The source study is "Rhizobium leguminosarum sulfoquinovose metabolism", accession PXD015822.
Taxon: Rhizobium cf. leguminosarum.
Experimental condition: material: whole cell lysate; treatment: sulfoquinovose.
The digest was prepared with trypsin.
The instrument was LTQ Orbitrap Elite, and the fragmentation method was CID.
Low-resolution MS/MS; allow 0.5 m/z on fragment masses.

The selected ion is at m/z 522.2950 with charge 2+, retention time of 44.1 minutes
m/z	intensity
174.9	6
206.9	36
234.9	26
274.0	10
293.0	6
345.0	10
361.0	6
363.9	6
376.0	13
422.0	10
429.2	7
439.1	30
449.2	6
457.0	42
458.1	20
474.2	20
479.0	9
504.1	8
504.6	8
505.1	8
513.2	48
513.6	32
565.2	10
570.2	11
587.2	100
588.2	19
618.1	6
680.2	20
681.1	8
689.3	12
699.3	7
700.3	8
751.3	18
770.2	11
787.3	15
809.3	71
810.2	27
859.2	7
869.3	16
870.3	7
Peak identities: 174.9 = y_1, 274.0 = y_2, 345.0 = y_3, 439.1 = b_5-H2O, 449.2 = y_8-H2O 2+, 457.0 = b_5, 474.2 = y_4, 513.2 = precursor-H2O 2+, 570.2 = b_6, 587.2 = y_5, 588.2 = y_5 13C, 699.3 = b_7, 700.3 = y_6, 770.2 = b_8, 787.3 = y_7, 869.3 = b_9, 870.3 = b_9 13C
Proposed peptide: GAQSIIEAVR 95%
Formula: C44H78N14O15
Calculated mass: 1042.5771 Da
Explained intensity: 49%
Bonds covered: 7 of 9
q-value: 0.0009
Order not shown by the fragments: G1-Q3